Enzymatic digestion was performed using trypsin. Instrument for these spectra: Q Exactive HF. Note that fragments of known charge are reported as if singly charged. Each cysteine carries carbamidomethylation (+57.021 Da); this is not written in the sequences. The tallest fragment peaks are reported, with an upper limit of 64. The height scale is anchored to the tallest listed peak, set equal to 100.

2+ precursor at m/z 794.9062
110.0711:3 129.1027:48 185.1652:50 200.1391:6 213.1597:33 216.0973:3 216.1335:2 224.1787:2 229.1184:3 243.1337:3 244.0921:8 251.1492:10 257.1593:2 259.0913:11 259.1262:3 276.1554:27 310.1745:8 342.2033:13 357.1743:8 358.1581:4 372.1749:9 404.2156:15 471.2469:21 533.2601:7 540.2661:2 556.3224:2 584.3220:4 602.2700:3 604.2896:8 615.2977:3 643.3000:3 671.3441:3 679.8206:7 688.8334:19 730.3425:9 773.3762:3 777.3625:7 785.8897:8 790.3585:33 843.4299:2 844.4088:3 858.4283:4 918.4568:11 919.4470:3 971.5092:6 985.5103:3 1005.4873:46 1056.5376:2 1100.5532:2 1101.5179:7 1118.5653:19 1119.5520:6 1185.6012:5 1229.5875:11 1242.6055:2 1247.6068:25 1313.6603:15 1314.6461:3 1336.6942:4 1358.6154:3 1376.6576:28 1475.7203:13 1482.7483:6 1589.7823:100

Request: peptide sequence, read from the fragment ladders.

The precursor, m/z 794.9062 with charge state 2+, has neutral mass 1587.798 Da.

y series (read from the C-terminus; start 19.018, water plus a proton):
y2 276.1554: +257.1376 = a gap that may be E + K, or R + T (this step gives no order)
y ion 404.2156: +128.0602 = a gap that may be Q, or A + G (this step gives no order)
y ion 533.2601: +129.0445 = E
y ion 604.2896: +71.0295 = A
y ion 790.3585: +186.0689 = a gap that may be W, or A + D, or E + G (this step gives no order)
y ion 918.4568: +128.0983 = K
y ion 1005.4873: +87.0305 = S
y ion 1118.5653: +113.0780 = L/I
y ion 1247.6068: +129.0415 = E
y ion 1376.6576: +129.0508 = E
y ion 1475.7203: +99.0627 = V
Last y ion to whole peptide (MH+): 113.08 = L/I

b-ion series, N-terminus onward, starting at 1.007 (a proton):
b2 213.1597: +212.1524 = a gap that may be L/I + V (this step gives no order)
b3 342.2033: +129.0436 = E
b4 471.2469: +129.0436 = E
b5 584.3220: +113.0751 = L/I
b ion 985.5103: +401.1883 = a gap of unknown composition
b ion 1056.5376: +71.0273 = A
b ion 1242.6055: +186.0679 = a gap that may be W, or A + D, or E + G (this step gives no order)
b ion 1313.6603: +71.0548 = A
What is left from the last b ion to MH+ less water: 257.13 = a gap that may be A + W, or E + K, or R + T (this step gives no order)

Across the two ladders, b 1242.6055 to the complement of y 404.2156: 57.01 = G

The steps fix LVEELSK[gap 186.0689]AEGA[gap 257.1376], where a mass stands for residues that they leave open. L = Leu or Ile.

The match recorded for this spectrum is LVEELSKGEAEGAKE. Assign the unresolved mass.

Gap 186.0689 -> GE (186.064)
Gap 257.1376 -> KE (257.138)
The whole peptide comes to 1587.799 Da, against 1587.798 measured.

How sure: firm, 99%
Annotation: {"276.1554": "y2", "404.2156": "y4", "533.2601": "y5", "604.2896": "y6", "790.3585": "y8", "918.4568": "y9", "1005.4873": "y10", "1118.5653": "y11", "1247.6068": "y12", "1376.6576": "y13", "688.8334": "y13²⁺", "1475.7203": "y14", "213.1597": "b2", "342.2033": "b3", "471.2469": "b4", "584.3220": "b5", "985.5103": "b9", "1056.5376": "b10", "1185.6012": "b11", "1242.6055": "b12", "1313.6603": "b13", "259.1262": "y2-NH3", "1100.5532": "y11-H2O", "1229.5875": "y12-H2O", "615.2977": "y12-H2O²⁺", "679.8206": "y13-H2O²⁺", "185.1652": "a2", "785.8897": "parent-H2O²⁺", "200.1391": "internal AK", "216.1335": "internal SK", "229.1184": "internal VE", "243.1337": "internal EL", "257.1593": "internal GAK", "259.0913": "internal EE", "358.1581": "internal VEE", "372.1749": "internal EEL"}